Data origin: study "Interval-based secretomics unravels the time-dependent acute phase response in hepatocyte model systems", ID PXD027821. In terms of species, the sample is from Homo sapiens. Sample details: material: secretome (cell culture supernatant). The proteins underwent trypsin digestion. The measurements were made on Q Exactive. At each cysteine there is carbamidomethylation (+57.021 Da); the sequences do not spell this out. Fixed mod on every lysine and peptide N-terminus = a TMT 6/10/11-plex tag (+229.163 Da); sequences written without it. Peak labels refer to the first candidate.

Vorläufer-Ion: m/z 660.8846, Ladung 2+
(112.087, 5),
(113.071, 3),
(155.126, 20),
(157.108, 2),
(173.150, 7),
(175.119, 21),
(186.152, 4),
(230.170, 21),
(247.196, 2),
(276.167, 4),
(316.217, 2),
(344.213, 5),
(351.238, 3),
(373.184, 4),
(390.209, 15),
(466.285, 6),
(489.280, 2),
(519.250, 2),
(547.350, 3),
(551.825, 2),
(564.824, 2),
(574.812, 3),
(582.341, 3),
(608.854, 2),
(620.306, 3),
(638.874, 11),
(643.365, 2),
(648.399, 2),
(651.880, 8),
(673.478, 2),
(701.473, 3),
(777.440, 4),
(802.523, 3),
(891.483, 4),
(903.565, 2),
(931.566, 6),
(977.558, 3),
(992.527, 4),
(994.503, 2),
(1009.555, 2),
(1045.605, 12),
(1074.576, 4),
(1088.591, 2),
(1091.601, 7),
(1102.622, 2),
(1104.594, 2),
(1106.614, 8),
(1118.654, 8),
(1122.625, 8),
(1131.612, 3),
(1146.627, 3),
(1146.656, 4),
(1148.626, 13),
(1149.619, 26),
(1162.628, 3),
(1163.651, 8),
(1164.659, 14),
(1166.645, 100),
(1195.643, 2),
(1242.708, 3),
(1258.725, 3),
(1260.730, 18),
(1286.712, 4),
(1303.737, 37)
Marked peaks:
  175.119 y1
  276.167 y2
  390.209 y3
  519.250 y4
  620.306 y5
  977.558 y6
  489.280 y6^2
  344.213 b1
  701.473 b2
  802.523 b3
  931.566 b4
  466.285 b4^2
  1045.605 b5
  1146.656 b6
  157.108 y1-H2O
  373.184 y3-NH3
  564.824 b6-H2O^2
  316.217 a1
  673.478 a2
  903.565 a4
  1118.654 a6
  651.880 parent-H2O^2
  112.087 R-NH3 immonium
  230.170 cleaved tag
Shortlist:
* NKTENTR, probability 0.99
Calculated mass: 1319.7563 Da
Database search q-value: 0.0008
Organism: Homo sapiens
Order not fixed by the main ion series: none